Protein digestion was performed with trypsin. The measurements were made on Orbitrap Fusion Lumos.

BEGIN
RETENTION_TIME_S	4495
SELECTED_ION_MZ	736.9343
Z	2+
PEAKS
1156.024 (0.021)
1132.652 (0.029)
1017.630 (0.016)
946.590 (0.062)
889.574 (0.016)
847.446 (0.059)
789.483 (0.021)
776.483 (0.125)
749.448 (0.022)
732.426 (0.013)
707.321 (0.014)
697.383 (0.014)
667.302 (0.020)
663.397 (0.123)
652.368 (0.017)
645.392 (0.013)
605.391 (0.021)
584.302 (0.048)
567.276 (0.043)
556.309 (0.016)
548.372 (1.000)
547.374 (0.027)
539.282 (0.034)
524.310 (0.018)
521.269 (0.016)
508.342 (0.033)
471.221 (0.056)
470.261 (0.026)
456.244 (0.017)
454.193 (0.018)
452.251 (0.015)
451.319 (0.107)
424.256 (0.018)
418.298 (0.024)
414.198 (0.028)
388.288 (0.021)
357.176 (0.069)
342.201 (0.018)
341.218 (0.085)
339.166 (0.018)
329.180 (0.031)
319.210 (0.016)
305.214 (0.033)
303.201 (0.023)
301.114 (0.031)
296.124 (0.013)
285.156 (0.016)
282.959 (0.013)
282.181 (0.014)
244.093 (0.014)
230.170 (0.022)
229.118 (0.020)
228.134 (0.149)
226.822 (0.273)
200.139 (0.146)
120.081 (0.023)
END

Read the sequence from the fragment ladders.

The precursor m/z of 736.9343 at charge 2+ translates to a neutral mass of 1471.854 Da.

Start at 19.018 (water plus a proton) and follow the y series from the C-terminus:
y1 451.319: +432.301 = K(+304.21)
y2 548.372: +97.053 = P
y3 663.397: +115.025 = D
y4 776.483: +113.086 = L/I
y5 889.574: +113.091 = L/I
y6 946.590: +57.016 = G
y7 1017.630: +71.040 = A
y8 1132.652: +115.022 = D
MH+ exceeds the last y ion by 340.21, corresponding to residues not identified by this step

Series: b; read from: N-terminus; start: a proton (1.007):
b2 228.134: +227.127 = a gap that may be A + R, or L/I + N, or Q + V (this step gives no order)
b3 341.218: +113.084 = L/I
b4 456.244: +115.026 = D
b? 584.302: +128.058 = a gap that may be Q, or A + G (this step gives no order)
b? 697.383: +113.081 = L/I

These steps get as far as [227.127 Da]LDAGLLDPK[+304.2071], leaving the gaps open. L stands for leucine or isoleucine, which have the same mass.

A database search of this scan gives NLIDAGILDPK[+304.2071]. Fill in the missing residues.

- NL: calculated 227.127, observed 227.127
Total: 1471.857 Da calculated, 1471.854 Da from the precursor.

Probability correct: 0.99
Labelled peaks: 200.139 a2, 228.134 b2, 229.118 int(ID), 244.093 int(DAG), 305.214 cleaved tag, 341.218 b3, 342.201 int(LID), 357.176 int(IDAG), 451.319 y1, 456.244 b4, 548.372 y2, 556.309 a6, 567.276 b6-NH3, 584.302 b6, 645.392 y3-H2O, 663.397 y3, 697.383 b7, 776.483 y4, 889.574 y5, 946.590 y6, 1017.630 y7, 1132.652 y8